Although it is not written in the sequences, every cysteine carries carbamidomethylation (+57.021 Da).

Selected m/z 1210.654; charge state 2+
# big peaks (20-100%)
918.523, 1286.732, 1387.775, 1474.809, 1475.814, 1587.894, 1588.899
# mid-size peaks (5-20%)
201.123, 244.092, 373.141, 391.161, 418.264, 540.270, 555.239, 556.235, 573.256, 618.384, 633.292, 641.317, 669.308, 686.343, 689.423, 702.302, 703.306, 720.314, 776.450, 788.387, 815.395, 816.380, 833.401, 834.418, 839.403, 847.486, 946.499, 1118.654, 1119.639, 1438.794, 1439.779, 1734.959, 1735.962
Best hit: ISLENEFLSTPASIAASASLSALK - 0.99
PTMs: none
Theoretical neutral mass: 2419.2846 Da
Intensity explained: 77%
Backbone bonds with an ion: 12 of 23
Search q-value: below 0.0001
Protein: Pyruvate kinase (B9G79_08650, A0A1Z3N867)
Protein positions: 345-368
Measured neutral mass: 2419.293 Da
Residues the ladder does not order: I1-S2, L3-E6, P11-I14, S19-L20, S21-K24
Ions assigned:
mz,ion
201.12,b2
244.09,internal EN
391.16,internal NEF
418.26,y4
540.27,b5-NH3
618.38,y6
669.31,b6-NH3
686.34,b6
689.42,y7
776.45,y8
815.40,b7-H2O
816.38,b7-NH3
833.40,b7
847.49,y9
918.52,y10
1286.73,y14
1387.78,y15
1474.81,y16
1475.81,y16 isotope
1587.89,y17
1588.90,y17 isotope
1734.96,y18
1735.96,y18 isotope

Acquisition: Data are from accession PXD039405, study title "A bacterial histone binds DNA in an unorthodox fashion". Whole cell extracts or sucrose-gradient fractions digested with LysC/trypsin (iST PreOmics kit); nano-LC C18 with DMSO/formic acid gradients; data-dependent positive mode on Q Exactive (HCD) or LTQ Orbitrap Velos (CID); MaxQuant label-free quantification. Recorded for this sample: organism: Bdellovibrio bacteriovorus; material: cells; extract: whole cell extract; method: Q Exactive, HCD, 120 min gradient. Protease used: trypsin. Fragmentation technique: HCD.